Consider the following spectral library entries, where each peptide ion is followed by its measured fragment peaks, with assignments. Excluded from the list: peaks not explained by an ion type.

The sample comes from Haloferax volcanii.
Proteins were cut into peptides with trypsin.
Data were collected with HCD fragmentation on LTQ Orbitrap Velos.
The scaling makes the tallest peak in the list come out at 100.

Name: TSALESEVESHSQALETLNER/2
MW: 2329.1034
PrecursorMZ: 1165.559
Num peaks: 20
110.072 21 immonium H
171.077 49 b2-H2O
242.114 100 b3-H2O
260.124 61 b3
401.171 22 y3-NH3
418.211 24 y3
531.286 28 y4
632.338 56 y5
700.308 21 b7-H2O
761.384 33 y6
874.447 34 y7
906.427 21 y16-NH3++
945.501 25 y8
1073.563 34 y9
1160.586 88 y10
1297.641 68 y11
1384.675 86 y12
1513.700 61 y13
1612.790 36 y14
1741.829 24 y15
Estimated probability: 99%

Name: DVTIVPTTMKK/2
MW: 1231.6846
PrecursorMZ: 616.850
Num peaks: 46
129.102 26 y1-H2O
130.086 1 y1-NH3
147.113 3 y1
169.134 4 int. VP-CO
171.113 2 int. PT-CO
181.097 3 int. PT-H2O
185.165 2 int. IV-CO
187.108 100 a2
187.144 36 int. TI-CO
197.129 4 int. VP
199.108 5 int. PT
205.100 1 int. TM-CO
213.161 1 int. IV
215.103 38 b2
215.139 22 int. TI
233.095 1 int. TM
257.197 3 y2-H2O
260.143 8 int. MK
275.208 13 y2
282.145 21 int. PTT-H2O
288.155 3 a3
296.197 2 int. VTI-H2O
298.140 48 b3-H2O
300.155 20 int. PTT
314.206 2 int. VTI
316.151 38 b3
343.182 1 int. TMK-H2O
353.202 6 y6++
361.190 3 int. TMK
399.224 3 int. VPTT
401.239 2 a4
406.249 10 y3
411.224 16 b4-H2O
429.236 3 b4
431.197 9 int. PTTM
489.285 2 y4-H2O
507.296 12 y4
559.291 16 int. PTTMK
590.338 2 y5-H2O
608.344 7 y5
687.388 6 y6-H2O
705.397 74 y6
786.453 3 y7-H2O
804.466 29 y7
917.549 6 y8
1018.597 11 y9
Estimated probability: 99%

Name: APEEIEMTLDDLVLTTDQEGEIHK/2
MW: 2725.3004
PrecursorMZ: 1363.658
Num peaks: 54
102.054 7 immonium E
110.071 23 immonium H
129.102 6 y1-H2O
141.102 26 a2
169.097 31 b2
199.108 12 int. PE-CO
213.160 4 int. LV
215.138 13 int. TL
225.123 5 int. EI-H2O
227.102 39 int. PE
243.135 12 int. EI
251.150 9 int. IH
258.111 5 int. QE
259.093 13 int. EE
266.161 19 y2-H2O
270.148 5 a3
280.131 12 b3-H2O
284.172 49 y2
298.140 30 b3
330.167 4 int. TLD
354.167 7 int. EEI-H2O
356.145 100 int. PEE
372.178 7 int. EEI
397.256 19 y3
399.187 20 a4
409.172 8 b4-H2O
427.182 87 b4
443.216 11 int. DDLV
469.230 36 int. PEEI
512.271 38 a5
522.262 4 b5-H2O
526.299 4 y4
540.265 27 b5
583.320 28 y5
598.272 25 int. PEEIE
641.312 6 a6
669.311 22 b6
712.362 8 y6
800.346 6 b7
823.392 18 y7-NH3
840.419 15 y7
883.395 6 b8-H2O
955.443 11 y8
1056.496 13 y9
1157.543 28 y10
1252.620 6 y11-H2O
1270.633 27 y11
1369.709 11 y12
1482.761 9 y13
1597.795 7 y14
1598.797 9 y14 13C
1712.815 7 y15
1825.931 7 y16
1926.959 9 y17
Estimated probability: 99%

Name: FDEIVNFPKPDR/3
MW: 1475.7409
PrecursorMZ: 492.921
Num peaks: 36
102.055 2 immonium E
120.081 100 immonium F
175.119 13 y1
185.165 3 int. IV-CO
186.125 1 int. VN-CO
213.160 1 int. IV
214.119 8 int. VN
215.139 10 int. EI-CO
226.155 8 int. PK
234.124 4 int. NF-CO
235.108 9 a2
243.134 3 int. EI
245.077 19 int. DE
262.119 4 int. NF
263.103 8 b2
306.676 3 y5++
327.203 1 int. IVN
340.147 2 int. DEI-H2O
358.161 6 int. DEI
361.186 2 int. VNF
370.173 5 y3-NH3
380.212 2 y6++
387.199 12 y3
392.144 2 b3
428.719 1 y7-NH3++
437.233 2 y7++
486.764 2 y8++
515.293 4 y4
595.321 2 y5-NH3
612.346 32 y5
759.414 9 y6
856.426 3 y7-NH3
873.458 17 y7
955.493 2 y8-NH3
972.525 10 y8
1085.619 1 y9
Estimated probability: 99%

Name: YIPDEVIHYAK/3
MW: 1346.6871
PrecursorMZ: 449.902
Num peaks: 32
110.071 22 immonium H
129.102 6 y1-H2O
130.086 6 y1-NH3
136.076 100 immonium Y
147.113 7 y1
183.149 7 int. IP-CO
185.092 10 int. PD-CO
211.144 11 int. IP
213.087 11 int. PD
217.081 4 int. DE-CO
218.150 7 y2
245.077 8 int. DE
249.160 38 a2
251.151 5 int. IH
273.135 7 int. HY-CO
277.157 2 b2
301.129 11 int. HY
342.129 17 int. PDE
344.144 9 int. DEV
350.219 4 int. VIH
381.214 12 y3
414.215 5 int. IHY
441.200 11 int. PDEV
479.262 3 int. EVIH
518.273 13 y4
536.277 1 y9++
554.281 5 int. PDEVI
631.357 5 y5
691.346 3 int. PDEVIH
730.427 3 y6
859.463 4 y7
974.498 6 y8
Estimated probability: 99%